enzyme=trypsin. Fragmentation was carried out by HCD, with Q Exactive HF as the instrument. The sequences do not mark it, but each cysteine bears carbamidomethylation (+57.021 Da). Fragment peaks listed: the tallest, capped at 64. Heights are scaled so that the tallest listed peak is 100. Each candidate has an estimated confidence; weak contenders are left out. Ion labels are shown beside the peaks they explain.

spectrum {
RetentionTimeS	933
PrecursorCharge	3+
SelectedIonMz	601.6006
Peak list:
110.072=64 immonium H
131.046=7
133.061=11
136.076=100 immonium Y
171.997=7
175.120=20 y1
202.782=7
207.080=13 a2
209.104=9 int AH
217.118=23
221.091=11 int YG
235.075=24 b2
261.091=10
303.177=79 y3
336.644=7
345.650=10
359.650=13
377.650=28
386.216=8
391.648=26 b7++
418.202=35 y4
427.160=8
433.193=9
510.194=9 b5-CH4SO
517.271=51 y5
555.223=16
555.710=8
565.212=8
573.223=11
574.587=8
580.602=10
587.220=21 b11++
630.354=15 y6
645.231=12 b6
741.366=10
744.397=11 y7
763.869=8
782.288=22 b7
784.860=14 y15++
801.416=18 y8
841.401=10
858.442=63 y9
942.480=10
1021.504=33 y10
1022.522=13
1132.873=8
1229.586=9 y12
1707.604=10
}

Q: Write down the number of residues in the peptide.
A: 17 residues in total.

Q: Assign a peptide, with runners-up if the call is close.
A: M[Oxidation]SSHDAHYGGNLVDGAR - confident

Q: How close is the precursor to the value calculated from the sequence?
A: -0.1 ppm, based on a calculated m/z of 601.6007.

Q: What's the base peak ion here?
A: The annotation at m/z 136.076 is immonium Y, which stands for the immonium ion of tyrosine.

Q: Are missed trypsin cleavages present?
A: No, none.